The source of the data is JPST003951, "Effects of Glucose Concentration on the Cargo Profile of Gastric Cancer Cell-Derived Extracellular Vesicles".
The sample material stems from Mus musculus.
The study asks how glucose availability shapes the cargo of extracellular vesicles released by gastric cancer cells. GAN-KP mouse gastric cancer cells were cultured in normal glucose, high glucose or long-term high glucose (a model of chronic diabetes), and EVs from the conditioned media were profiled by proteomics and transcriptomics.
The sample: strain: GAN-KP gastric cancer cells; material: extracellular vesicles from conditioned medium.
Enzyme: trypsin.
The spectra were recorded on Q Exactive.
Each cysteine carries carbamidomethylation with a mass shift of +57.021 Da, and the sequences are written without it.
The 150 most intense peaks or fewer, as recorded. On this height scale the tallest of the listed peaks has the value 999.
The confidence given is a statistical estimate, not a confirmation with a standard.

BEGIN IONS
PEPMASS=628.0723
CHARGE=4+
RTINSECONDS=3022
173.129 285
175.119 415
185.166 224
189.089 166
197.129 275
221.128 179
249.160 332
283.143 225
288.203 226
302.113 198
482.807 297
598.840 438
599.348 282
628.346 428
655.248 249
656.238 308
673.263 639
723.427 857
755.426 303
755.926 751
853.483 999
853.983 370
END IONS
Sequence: QDM[Oxidation]PNAMPVSELTDKLGLQHLR
Estimated confidence: 90%
Mods: oxidation on M3; Molecular formula: C106H177N31O35S2; Calculated monoisotopic mass: 2508.2465 Da; Explained intensity: 61%; Bond coverage: 7 of 21; Source protein: ADP-ribosylation factor 5 (Arf5, P84084); Species: Mus musculus
Peak identities:
y1+: 175.12
y2+: 288.20
y6+: 723.43
y8++: 482.81
y13++: 755.43
y15++: 853.48
b6+: 673.26
b6-H2O+: 655.25
b6-NH3+: 656.24
PV internal: 197.13
PNA internal: 283.14
y15++ isotope: 853.98